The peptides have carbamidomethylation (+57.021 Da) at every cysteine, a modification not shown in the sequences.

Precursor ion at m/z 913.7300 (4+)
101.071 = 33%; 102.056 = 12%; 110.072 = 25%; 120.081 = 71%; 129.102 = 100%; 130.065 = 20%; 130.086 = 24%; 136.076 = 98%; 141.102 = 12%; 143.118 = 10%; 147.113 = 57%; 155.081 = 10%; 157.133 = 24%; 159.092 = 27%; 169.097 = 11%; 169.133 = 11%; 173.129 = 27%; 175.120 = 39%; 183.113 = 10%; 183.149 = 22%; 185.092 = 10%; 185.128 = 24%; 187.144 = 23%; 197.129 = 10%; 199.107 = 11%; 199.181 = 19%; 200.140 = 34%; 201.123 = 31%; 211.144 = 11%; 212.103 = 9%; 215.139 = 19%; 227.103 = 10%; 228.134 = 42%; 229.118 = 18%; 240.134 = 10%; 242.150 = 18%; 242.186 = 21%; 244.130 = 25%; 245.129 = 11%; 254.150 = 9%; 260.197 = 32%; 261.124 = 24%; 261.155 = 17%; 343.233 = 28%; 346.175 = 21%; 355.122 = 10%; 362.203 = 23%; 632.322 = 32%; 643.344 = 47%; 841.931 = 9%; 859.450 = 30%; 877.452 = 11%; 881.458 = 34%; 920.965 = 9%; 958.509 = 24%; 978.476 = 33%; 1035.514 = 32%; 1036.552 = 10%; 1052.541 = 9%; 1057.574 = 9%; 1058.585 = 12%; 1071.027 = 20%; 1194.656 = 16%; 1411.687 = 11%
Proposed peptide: KLTPFTIQENLNLALN(+0.98)SASAIGCHVVNIGAEDLK [medium]; KLTPFTIQENLN(+0.98)LALNSASAIGCHVVNIGAEDLK [very low]
Too few site-determining ions to place the modification firmly.
Protein's organism: Homo sapiens
Precursor neutral mass: 3650.891 Da
Explained peaks (first sequence): 101.071 immonium Q; 102.056 immonium E; 110.072 immonium H; 120.081 immonium F; 129.102 y1-H2O; 130.086 y1-NH3; 147.113 y1; 242.150 int AIG; 242.186 b2; 260.197 y2; 343.233 b3; 346.175 int TPF; 632.322 y6; 841.931 y16++; 859.450 y8; 877.452 y17++; 920.965 y18++; 958.509 y9; 978.476 y19++; 1057.574 y10; 1058.585 b9; 1194.656 y11; 1411.687 y13

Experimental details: This one is from Homo sapiens. Conditions of this sample: material: peripheral blood mononuclear cells; treatment: inflammatory stimulation plus dexamethasone; extract: nuclear proteins; method: Q Exactive LC-MS/MS. Cleaved with trypsin. Fragment ions were generated by HCD.